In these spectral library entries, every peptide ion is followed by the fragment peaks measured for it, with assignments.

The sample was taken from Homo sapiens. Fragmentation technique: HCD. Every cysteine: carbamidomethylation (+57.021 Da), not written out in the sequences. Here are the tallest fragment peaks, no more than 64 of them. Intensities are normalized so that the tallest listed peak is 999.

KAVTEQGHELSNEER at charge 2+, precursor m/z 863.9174
1598.705 44
1552.717 80 = b14
1428.630 485 = y12
1424.653 63
1423.682 78 = b13
1327.574 315 = y11
1294.623 44 = b12
1264.581 42
1198.541 553 = y10
1181.528 156 = y10-NH3
1180.608 40 = b11
1093.567 155 = b10
1070.486 791 = y9
1013.459 437 = y8
980.475 68 = b9
979.549 46
876.401 400 = y7
855.406 999 = parent-NH3²⁺
854.909 698 = parent-H2O²⁺
851.428 168 = b8
846.894 194
846.396 49
839.922 130
839.675 131
834.411 49 = b8-NH3
823.430 43
815.428 51
799.875 480 = y14²⁺
791.360 120 = y14-NH3²⁺
790.867 56 = y14-H2O²⁺
764.353 651 = y13²⁺
755.840 61 = y13-NH3²⁺
755.351 49 = y13-H2O²⁺
747.356 458 = y6
722.886 44
714.816 451 = y12²⁺
714.378 80 = b7
657.352 161 = b6
640.328 56 = b6-NH3
639.341 41 = b6-H2O
634.273 327 = y5
594.850 75
547.242 134 = y4
529.300 247 = b5
511.287 148 = b5-H2O
433.202 42 = y3
400.253 154 = b4
382.244 172 = b4-H2O
304.159 521 = y2
299.206 316 = b3
281.195 199 = b3-H2O
274.186 76
271.212 55 = a3
204.086 40
201.122 55 = VT internal
183.149 81
183.113 50 = b2-NH3
182.128 65 = b2-H2O
175.118 528 = y1
138.055 52
137.116 126
129.102 411
110.071 41 = imm. H
101.107 44 = a1
Confidence: 99%